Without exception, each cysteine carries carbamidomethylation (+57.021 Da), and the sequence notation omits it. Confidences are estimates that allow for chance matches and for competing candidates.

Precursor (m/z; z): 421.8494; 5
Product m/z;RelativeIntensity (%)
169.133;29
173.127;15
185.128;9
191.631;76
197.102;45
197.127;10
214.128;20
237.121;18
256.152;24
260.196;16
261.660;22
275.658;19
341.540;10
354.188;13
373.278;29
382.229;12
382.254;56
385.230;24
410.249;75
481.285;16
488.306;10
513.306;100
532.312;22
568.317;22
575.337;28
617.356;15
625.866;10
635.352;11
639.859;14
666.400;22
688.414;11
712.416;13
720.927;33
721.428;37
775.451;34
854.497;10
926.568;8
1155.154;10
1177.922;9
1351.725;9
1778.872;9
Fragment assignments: {"y2 +LK": 260.196, "y3 +L": 373.278, "y4 +D": 488.306, "y5 +S": 575.337, "y6 +L": 688.414, "y7 +S": 775.451, "y13^2": 720.927, "y14^3 +P": 513.306, "y15^3 +G": 532.312, "b2 +GR": 214.128, "b4 +PV": 410.249, "b5^2 +T": 256.152, "b6 +G": 568.317, "y13-NH3^2": 712.416, "b2-NH3": 197.102, "b6-H2O^2": 275.658, "a4": 382.254, "int PV-CO": 169.133, "int PV": 197.127, "int NRPL": 481.285, "y13^2 13C": 721.428}
Candidate: GRPVTGPGNRPLKSLSDLLK (confidence 99%)
PTMs: none
Molecular formula: C92H161N29O27
Backbone bonds with an ion: 11 of 19
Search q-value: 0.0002
Protein's organism: Mycolicibacterium smegmatis
Precursor neutral mass: 2104.211 Da

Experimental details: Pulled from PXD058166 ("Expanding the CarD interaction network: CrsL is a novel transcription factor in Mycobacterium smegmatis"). Taxonomy: Mycolicibacterium smegmatis. Experimental condition: material: cells; genotype: CarD-FLAG; treatment: anhydrotetracycline induction; dose: 1 ng/mL anhydrotetracycline; time: stationary phase (24 h); medium: Middlebrook 7H9 with 0.2% glycerol and 0.05% Tween 80; extract: anti-FLAG immunoprecipitation eluate. Digestion protease: trypsin. The instrument was Orbitrap Fusion Lumos, and the fragmentation method was HCD.